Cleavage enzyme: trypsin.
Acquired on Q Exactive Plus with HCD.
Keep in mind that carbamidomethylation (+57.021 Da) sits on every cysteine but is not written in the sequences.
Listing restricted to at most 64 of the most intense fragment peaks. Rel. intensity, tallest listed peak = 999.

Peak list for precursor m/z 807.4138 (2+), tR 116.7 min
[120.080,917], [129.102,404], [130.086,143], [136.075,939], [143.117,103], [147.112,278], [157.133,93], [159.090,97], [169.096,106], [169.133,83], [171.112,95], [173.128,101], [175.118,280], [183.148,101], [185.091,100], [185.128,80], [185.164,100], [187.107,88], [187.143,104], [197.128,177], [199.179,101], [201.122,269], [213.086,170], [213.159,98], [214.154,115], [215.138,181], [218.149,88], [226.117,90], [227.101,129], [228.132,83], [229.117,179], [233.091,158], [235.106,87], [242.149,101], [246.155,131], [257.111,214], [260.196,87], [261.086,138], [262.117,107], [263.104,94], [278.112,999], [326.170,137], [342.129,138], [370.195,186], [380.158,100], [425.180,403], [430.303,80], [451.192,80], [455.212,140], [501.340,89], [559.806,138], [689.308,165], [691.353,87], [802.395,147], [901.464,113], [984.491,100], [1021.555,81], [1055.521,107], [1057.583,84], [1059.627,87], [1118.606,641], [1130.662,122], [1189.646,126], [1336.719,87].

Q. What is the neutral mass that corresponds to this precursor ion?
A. Subtract 1.00728 from the m/z and multiply the result by 2: 1612.813 Da.

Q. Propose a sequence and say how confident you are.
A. YNFAPEN(+0.98)IYALVAK 0.95

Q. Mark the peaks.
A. b(2) (278.112), imm Y (136.075), imm F (120.080), y(10) (1118.606), y(1)-H2O (129.102), b(3) (425.180), y(1) (147.112), y(2)-NH3 (201.122), internal N(+0.98)I (229.117), internal PEN(+0.98)IYA (689.308), y(1)-NH3 (130.086), internal PEN(+0.98)I (455.212), y(10)++ (559.806), b(2)-NH3 (261.086), internal PEN(+0.98) (342.129), internal PE (227.101), y(11) (1189.646), internal NF (262.117), internal AP (169.096), internal VA-CO (143.117), internal LV-CO (185.164), internal LV (213.159), internal VA (171.112), internal AL-CO (157.133), y(5) (501.340), y(2) (218.149), internal YA (235.106), y(12) (1336.719), y(9) (1021.555), internal AL (185.128), y(4) (430.303)

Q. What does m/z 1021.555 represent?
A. You are looking at y(9) at m/z 1021.555, which corresponds to the last 9 residues (ENIYALVAK), charge 1+.

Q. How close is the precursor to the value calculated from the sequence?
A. -0.4 ppm, based on a calculated m/z of 807.4141.